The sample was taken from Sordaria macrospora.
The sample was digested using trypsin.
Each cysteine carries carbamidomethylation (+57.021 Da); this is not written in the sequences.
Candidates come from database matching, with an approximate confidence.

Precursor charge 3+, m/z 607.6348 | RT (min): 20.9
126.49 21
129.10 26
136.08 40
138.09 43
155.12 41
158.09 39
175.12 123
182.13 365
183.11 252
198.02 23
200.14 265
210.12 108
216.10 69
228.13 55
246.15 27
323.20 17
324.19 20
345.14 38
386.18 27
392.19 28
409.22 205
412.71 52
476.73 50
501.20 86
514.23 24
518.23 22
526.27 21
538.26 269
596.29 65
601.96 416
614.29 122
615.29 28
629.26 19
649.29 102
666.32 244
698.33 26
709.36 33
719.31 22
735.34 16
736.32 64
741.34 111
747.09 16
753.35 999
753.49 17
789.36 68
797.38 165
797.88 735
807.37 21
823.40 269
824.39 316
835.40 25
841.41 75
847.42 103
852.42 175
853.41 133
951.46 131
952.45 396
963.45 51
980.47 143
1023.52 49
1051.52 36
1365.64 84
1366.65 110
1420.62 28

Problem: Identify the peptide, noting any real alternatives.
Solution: QVLDRNDQVSQEYAR - 99%

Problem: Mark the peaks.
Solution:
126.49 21 ?
129.10 26 ?
136.08 40 Imm-Y
138.09 43 ?
155.12 41 ?
158.09 39 y1-NH3+
175.12 123 y1+
182.13 365 ?
183.11 252 ?
198.02 23 ?
200.14 265 a2+
210.12 108 b2-H2O+
216.10 69 int. SQ
228.13 55 b2+
246.15 27 y2+
323.20 17 b3-H2O+
324.19 20 b3-NH3+
345.14 38 int. SQE
386.18 27 int. DRN
392.19 28 y3-NH3+
409.22 205 y3+
412.71 52 ?
476.73 50 ?
501.20 86 int. DRND
514.23 24 int. RNDQ
518.23 22 ?
526.27 21 ?
538.26 269 y4+
596.29 65 ?
601.96 416 ?
614.29 122 ?
615.29 28 ?
629.26 19 ?
649.29 102 y5-NH3+
666.32 244 y5+
698.33 26 b12-NH3++
709.36 33 b6-NH3+
719.31 22 ?
735.34 16 y6-H2O+
736.32 64 y6-NH3+
741.34 111 ?
747.09 16 ?
753.35 999 y6+
753.49 17 ?
789.36 68 ?
797.38 165 y13++
797.88 735 ?
807.37 21 ?
823.40 269 b7-H2O+
824.39 316 b7-NH3+
835.40 25 y7-NH3+
841.41 75 b7+
847.42 103 ?
852.42 175 y7+
853.41 133 ?
951.46 131 b8-H2O+
952.45 396 b8-NH3+
963.45 51 y8-NH3+
980.47 143 y8+
1023.52 49 ?
1051.52 36 b9-NH3+
1365.64 84 y11+
1366.65 110 y11+ isotope
1420.62 28 ?